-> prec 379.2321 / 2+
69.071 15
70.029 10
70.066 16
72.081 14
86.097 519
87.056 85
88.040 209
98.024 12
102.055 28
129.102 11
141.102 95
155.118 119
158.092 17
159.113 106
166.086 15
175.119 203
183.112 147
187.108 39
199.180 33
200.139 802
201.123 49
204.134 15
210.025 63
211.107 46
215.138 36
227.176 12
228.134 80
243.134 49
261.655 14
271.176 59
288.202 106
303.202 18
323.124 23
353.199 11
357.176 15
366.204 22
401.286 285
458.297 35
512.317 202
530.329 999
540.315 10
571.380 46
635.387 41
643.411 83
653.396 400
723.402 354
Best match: NIIVNGK [35%]; alternatively NILVNGK [35%]
Mass alone cannot separate the I and L versions.
Explained peaks for the leading candidate: {"y5": 530.329, "a2": 200.139, "Imm-L/I": 86.097, "a1": 87.056, "y6": 643.411, "b2": 228.134, "b2-17": 211.107, "y2-17": 187.108, "II-28 internal": 199.180, "y2": 204.134, "Imm-V": 72.081, "II internal": 227.176, "y1-18": 129.102}

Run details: Source species: Flavobacterium johnsoniae. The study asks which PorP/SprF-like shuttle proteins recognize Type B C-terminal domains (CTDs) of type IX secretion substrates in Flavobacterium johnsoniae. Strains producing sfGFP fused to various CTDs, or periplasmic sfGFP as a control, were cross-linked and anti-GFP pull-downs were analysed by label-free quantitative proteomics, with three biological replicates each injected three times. Experimental condition: strain: CJ1827 (streptomycin-resistant derivative of ATCC 17061); material: cell lysate; medium: Casitone Yeast Extract (CYE); extract: anti-GFP co-immunoprecipitation after DSSO cross-linking. Protein cleavage by trypsin. Note that the instrument was Q Exactive Plus. Peaks come from MaxQuant's processed lists, in which most multiply charged fragments are given as 1+.